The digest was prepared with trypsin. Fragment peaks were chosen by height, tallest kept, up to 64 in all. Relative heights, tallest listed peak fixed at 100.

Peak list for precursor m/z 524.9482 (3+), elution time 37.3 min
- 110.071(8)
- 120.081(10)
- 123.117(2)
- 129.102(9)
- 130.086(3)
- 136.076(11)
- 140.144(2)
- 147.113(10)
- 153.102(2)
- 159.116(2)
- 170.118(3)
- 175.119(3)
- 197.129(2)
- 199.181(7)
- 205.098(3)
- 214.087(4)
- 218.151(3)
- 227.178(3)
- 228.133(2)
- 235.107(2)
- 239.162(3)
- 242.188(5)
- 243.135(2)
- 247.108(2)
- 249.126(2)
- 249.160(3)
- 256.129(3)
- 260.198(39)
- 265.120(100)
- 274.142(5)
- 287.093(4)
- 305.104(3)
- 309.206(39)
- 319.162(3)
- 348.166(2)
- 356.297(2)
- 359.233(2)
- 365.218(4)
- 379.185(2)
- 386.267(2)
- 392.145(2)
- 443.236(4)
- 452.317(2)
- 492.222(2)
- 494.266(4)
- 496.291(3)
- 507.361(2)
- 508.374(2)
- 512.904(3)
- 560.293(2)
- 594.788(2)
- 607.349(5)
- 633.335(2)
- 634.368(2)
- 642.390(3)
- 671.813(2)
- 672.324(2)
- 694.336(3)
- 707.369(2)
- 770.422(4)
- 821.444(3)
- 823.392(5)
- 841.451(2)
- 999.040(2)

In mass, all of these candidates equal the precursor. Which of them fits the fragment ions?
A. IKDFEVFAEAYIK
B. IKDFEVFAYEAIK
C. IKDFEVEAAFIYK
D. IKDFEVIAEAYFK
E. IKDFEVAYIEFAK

Answer: E
Matched b and y ions stand at 5 for A, 5 for B, 4 for C, 4 for D and 9 for E.

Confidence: confident
Marked peaks: 120.081 Imm-F, 129.102 y1-H2O, 130.086 y1-NH3, 136.076 Imm-Y, 147.113 y1, 218.151 y2, 242.188 b2, 365.218 y3, 494.266 y4, 607.349 y5, 633.335 b5, 770.422 y6, 841.451 y7